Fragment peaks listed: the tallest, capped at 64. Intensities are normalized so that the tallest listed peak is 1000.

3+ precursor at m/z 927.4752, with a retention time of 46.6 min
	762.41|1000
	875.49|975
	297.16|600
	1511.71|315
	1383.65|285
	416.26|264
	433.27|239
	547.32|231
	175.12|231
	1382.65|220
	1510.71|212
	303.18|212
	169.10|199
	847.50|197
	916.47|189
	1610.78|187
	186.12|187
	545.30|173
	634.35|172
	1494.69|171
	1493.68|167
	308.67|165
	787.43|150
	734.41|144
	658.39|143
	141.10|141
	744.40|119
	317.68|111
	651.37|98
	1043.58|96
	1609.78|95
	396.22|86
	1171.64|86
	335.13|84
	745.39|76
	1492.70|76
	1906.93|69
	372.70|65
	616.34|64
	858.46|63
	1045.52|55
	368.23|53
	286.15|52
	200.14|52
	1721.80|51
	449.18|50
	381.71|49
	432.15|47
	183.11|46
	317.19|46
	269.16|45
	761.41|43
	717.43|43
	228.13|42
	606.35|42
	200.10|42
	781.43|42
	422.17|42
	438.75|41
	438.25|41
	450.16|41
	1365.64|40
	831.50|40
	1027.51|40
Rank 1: [TMTpro]-QNSQLPAQVQN[Ammonia-loss]GPSQEELEIQR
Probability correct: 50%
Could also be: [TMTpro]-QNSQLPAQVQNGPSQ[Ammonia-loss]EELEIQR (prob. 20%); anything else (prob. 30%)
The site of the modification is ambiguous.
Neutral mass: 2779.404 Da
Fragment annotation (top candidate):
internal PA-CO	141.10
internal PA	169.10
y(1)	175.12
internal AQ	200.10
internal QV-CO	200.14
internal QV	228.13
y(2)-NH3	286.15
internal PAQ	297.16
y(2)	303.18
internal PAQV	396.22
y(3)	416.26
b(1)	433.27
y(4)	545.30
b(2)	547.32
a(3)	606.35
b(3)-H2O	616.34
b(3)	634.35
y(5)	658.39
a(4)	734.41
b(4)-H2O	744.40
b(4)	762.41
y(6)	787.43
a(5)	847.50
b(5)-NH3	858.46
b(5)	875.49
y(7)	916.47
y(8)-NH3	1027.51
b(7)	1043.58
b(8)	1171.64
y(12)-NH3	1365.64
y(12)	1382.65
y(12) iso1	1383.65
y(13)-H2O	1492.70
y(13)-NH3	1493.68
y(13)-NH3 iso1	1494.69
y(13)	1510.71
y(13) iso1	1511.71
y(14)	1609.78

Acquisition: Organism of origin: Homo sapiens. Recorded for this sample: material: cells. Digestion protease: trypsin. The fragmentation method was HCD.